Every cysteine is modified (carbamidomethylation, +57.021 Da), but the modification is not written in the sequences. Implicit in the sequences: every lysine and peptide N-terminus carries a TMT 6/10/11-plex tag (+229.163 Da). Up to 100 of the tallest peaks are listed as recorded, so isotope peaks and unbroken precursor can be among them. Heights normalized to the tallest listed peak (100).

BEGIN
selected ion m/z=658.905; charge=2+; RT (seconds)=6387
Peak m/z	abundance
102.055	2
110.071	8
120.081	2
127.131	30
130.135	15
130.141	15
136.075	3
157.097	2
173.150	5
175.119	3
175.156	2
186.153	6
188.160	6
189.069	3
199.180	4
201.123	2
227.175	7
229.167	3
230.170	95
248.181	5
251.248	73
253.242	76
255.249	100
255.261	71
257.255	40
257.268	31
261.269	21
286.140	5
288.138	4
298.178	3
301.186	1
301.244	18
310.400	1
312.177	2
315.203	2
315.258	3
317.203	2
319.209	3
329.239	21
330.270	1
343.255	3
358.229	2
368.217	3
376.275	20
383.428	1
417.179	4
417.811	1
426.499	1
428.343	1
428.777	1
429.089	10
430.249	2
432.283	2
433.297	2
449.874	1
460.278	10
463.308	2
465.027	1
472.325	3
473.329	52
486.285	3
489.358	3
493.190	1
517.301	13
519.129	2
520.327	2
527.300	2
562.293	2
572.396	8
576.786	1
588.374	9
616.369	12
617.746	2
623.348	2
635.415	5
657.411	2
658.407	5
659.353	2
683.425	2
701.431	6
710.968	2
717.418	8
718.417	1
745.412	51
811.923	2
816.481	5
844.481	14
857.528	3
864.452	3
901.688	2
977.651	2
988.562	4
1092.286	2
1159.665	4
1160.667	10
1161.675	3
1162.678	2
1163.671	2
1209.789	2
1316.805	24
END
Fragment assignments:
376.275: y1
473.329: y2
572.396: y3
857.528: y6
988.562: y7
329.239: b1
460.278: b2
517.301: b3
616.369: b4
745.412: b5
844.481: b6
683.425: y4-H2O
301.244: a1
432.283: a2
588.374: a4
717.418: a5
816.481: a6
1316.805: precursor
286.140: int(GVE)
288.138: int(MGV)
417.179: int(MGVE)
102.055: Imm-E
230.170: whole tag
127.131: tag reporter
130.135: tag reporter
130.141: tag reporter
718.417: a5 isotope
Best match: VMGVEVPK
Estimated confidence: 0.99
Modified residues: only the fixed ones | Elemental formula: C54[13C]8H107N11[15N]2O15S | Calculated mass: 1315.7939 Da | Backbone bonds with an ion: 7 of 7 | Measured neutral mass: 1315.795 Da | Stretches of unproven order: none

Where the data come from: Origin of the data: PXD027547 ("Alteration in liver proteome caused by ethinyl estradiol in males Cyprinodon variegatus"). The sample analysed here came from Cyprinodon variegatus. The sample: run type: fraction series; material: liver; sex: male; TMT mix: 5 ethinyl estradiol 100 ng/L pools and 5 solvent control (DMSO) pools; time: 7 days exposure. Digestion: trypsin. Instrument for these spectra: LTQ Orbitrap Elite.